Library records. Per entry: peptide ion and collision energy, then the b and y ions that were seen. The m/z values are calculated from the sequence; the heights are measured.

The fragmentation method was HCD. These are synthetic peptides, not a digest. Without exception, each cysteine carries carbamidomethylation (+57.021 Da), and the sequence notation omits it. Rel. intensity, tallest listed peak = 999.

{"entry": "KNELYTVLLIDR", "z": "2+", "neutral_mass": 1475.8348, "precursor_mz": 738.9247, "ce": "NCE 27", "moz": [175.119, 243.145, 290.146, 372.188, 403.230, 481.271, 485.272, 516.314, 629.398, 648.335, 674.877, 728.466, 749.383, 829.514, 848.451, 961.535, 992.578, 1074.619, 1105.662, 1187.703, 1234.704, 1302.730, 1348.747], "int": [250, 140, 100, 160, 120, 10, 200, 190, 280, 170, 10, 240, 60, 669, 120, 90, 999, 80, 430, 50, 440, 80, 739], "label": ["y1", "b2", "y2", "b3", "y3", "b8++", "b4", "y4", "y5", "b5", "y11++", "y6", "b6", "y7", "b7", "b8", "y8", "b9", "y9", "b10", "y10", "b11", "y11"]}

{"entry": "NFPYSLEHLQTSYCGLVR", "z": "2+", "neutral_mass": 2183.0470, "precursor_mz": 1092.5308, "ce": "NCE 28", "moz": [175.119, 262.119, 274.187, 359.171, 767.387, 831.917, 851.393, 854.419, 955.467, 961.975, 988.452, 1035.509, 1083.525, 1101.536, 1196.609, 1229.595, 1333.668, 1462.711, 1575.795], "int": [70, 20, 20, 20, 20, 80, 60, 60, 100, 999, 90, 100, 380, 80, 140, 60, 170, 90, 20], "label": ["y1", "b2", "y2", "b3", "y6", "y14++", "b7", "y7", "y8", "y16++", "b8", "y17++", "y9", "b9", "y10", "b10", "y11", "y12", "y13"]}

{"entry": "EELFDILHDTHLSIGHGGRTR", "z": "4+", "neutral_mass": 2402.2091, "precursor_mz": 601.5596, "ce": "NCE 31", "moz": [175.119, 259.092, 276.167, 370.699, 372.177, 397.555, 431.237, 469.580, 470.757, 515.266, 527.299, 552.961, 590.655, 595.829, 628.998, 646.353, 678.021, 683.370, 703.866, 710.024, 715.715, 732.362, 740.391, 758.729, 772.395, 828.938, 885.480, 940.507, 942.993, 1016.527], "int": [213, 427, 67, 79, 56, 56, 180, 90, 326, 999, 415, 618, 393, 191, 932, 494, 864, 56, 584, 56, 449, 123, 45, 67, 786, 359, 90, 45, 146, 56], "label": ["y1", "b2", "y2", "y7++", "b3", "y11+++", "y12+++", "y13+++", "y9++", "y14+++", "y10++", "y15+++", "y16+++", "y11++", "y17+++", "y12++", "y18+++", "y6", "y13++", "b19+++", "y19+++", "b12++", "y7", "y20+++", "y14++", "y15++", "y16++", "y9", "y17++", "y18++"]}

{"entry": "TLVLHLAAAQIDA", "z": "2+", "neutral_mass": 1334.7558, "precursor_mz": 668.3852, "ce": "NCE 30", "moz": [205.082, 215.139, 314.207, 318.166, 410.258, 427.292, 445.777, 446.225, 509.806, 517.262, 564.350, 566.348, 623.861, 677.434, 748.472, 819.509, 890.546, 1018.604, 1022.563, 1121.631, 1131.688], "int": [509, 420, 90, 230, 110, 30, 190, 40, 210, 20, 170, 50, 30, 350, 410, 609, 689, 999, 30, 40, 100], "label": ["y2", "b2", "b3", "y3", "b8++", "b4", "b9++", "y4", "b10++", "y5", "b5", "b11++", "b12++", "b6", "b7", "b8", "b9", "b10", "y10", "y11", "b11"]}

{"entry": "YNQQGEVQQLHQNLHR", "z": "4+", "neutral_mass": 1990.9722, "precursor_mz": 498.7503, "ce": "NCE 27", "moz": [175.119, 278.114, 312.178, 334.185, 391.879, 402.715, 406.172, 424.902, 459.257, 486.924, 523.286, 529.610, 534.231, 539.305, 572.296, 587.315, 591.252, 610.310, 636.850, 667.363, 701.371, 720.295, 729.882, 793.911, 804.422, 819.363, 917.506, 1045.565], "int": [123, 185, 99, 25, 74, 247, 148, 173, 333, 62, 493, 25, 136, 111, 37, 938, 123, 37, 999, 148, 123, 271, 382, 74, 148, 25, 49, 25], "label": ["y1", "b2", "y2", "y5++", "y9+++", "y6++", "b3", "y10+++", "y7++", "y12+++", "y8++", "y13+++", "b4", "y4", "y14+++", "y9++", "b5", "y15+++", "y10++", "y5", "y11++", "b6", "y12++", "y13++", "y6", "b7", "y7", "y8"]}

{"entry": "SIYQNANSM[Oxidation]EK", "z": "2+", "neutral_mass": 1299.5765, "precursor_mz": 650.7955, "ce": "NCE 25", "moz": [147.113, 201.123, 276.155, 364.187, 423.191, 469.206, 492.245, 510.223, 550.737, 606.288, 607.280, 624.266, 677.325, 695.303, 809.346, 937.404, 1100.468], "int": [30, 290, 40, 130, 40, 80, 40, 120, 999, 40, 30, 210, 40, 230, 599, 300, 410], "label": ["y1", "b2", "y2", "b3", "y3", "y8++", "b4", "y4", "y9++", "b5", "y10++", "y5", "b6", "y6", "y7", "y8", "y9"]}

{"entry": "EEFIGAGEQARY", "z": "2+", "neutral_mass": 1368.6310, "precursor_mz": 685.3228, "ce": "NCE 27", "moz": [259.092, 338.182, 406.161, 409.219, 482.746, 519.245, 537.278, 556.280, 666.321, 723.342, 794.379, 851.401, 964.485, 1111.553], "int": [260, 30, 210, 30, 30, 10, 50, 20, 40, 290, 160, 999, 220, 100], "label": ["b2", "y2", "b3", "y3", "y9++", "b4", "y4", "y10++", "y5", "y6", "y7", "y8", "y9", "y10"]}

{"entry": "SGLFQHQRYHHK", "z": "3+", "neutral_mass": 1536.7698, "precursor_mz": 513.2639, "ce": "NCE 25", "moz": [145.061, 147.113, 258.145, 284.172, 434.730, 503.260, 567.289, 627.810, 640.823, 696.339, 697.365, 725.876], "int": [80, 90, 130, 40, 80, 160, 240, 100, 999, 150, 250, 150], "label": ["b2", "y1", "b3", "y2", "y6++", "y7++", "y8++", "b10++", "y9++", "b11++", "y10++", "y11++"]}

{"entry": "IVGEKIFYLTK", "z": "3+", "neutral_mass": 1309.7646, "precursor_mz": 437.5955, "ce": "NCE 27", "moz": [147.113, 213.160, 248.160, 361.245, 456.781, 521.303, 524.308, 527.319, 549.813, 599.348, 671.376, 784.460, 912.555, 950.535, 1098.619], "int": [100, 140, 170, 70, 190, 30, 100, 30, 999, 719, 250, 210, 70, 30, 10], "label": ["y1", "b2", "y2", "y3", "y7++", "y8++", "y4", "b5", "y9++", "y10++", "y5", "y6", "y7", "b8", "y9"]}

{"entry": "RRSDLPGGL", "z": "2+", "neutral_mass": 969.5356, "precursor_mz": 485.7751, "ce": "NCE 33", "moz": [132.102, 189.123, 246.145, 258.138, 313.210, 314.680, 343.198, 363.206, 391.717, 400.242, 420.228, 456.282, 515.268, 628.353, 782.427], "int": [100, 130, 50, 999, 120, 190, 879, 130, 120, 30, 160, 470, 480, 90, 10], "label": ["y1", "y2", "y3", "b4++", "b2", "b5++", "y4", "b6++", "b7++", "b3", "b8++", "y5", "b4", "b5", "b7"]}

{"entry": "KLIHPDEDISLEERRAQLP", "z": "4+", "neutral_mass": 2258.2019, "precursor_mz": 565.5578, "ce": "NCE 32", "moz": [116.071, 197.132, 229.155, 242.186, 246.668, 352.708, 355.270, 370.730, 417.229, 435.251, 474.743, 492.329, 499.773, 556.315, 557.616, 589.967, 599.831, 635.654, 656.373, 673.348, 711.043, 713.886, 778.407, 835.921, 884.447, 952.977], "int": [150, 30, 30, 20, 20, 50, 30, 100, 30, 210, 60, 270, 30, 70, 30, 999, 280, 350, 250, 50, 300, 220, 350, 420, 659, 40], "label": ["y1", "b5+++", "y2", "b2", "b4++", "b6++", "b3", "y6++", "b7++", "y7++", "b8++", "b4", "y8++", "y9++", "y14+++", "y15+++", "y10++", "y16+++", "y11++", "y17+++", "y18+++", "y12++", "y13++", "y14++", "y15++", "y16++"]}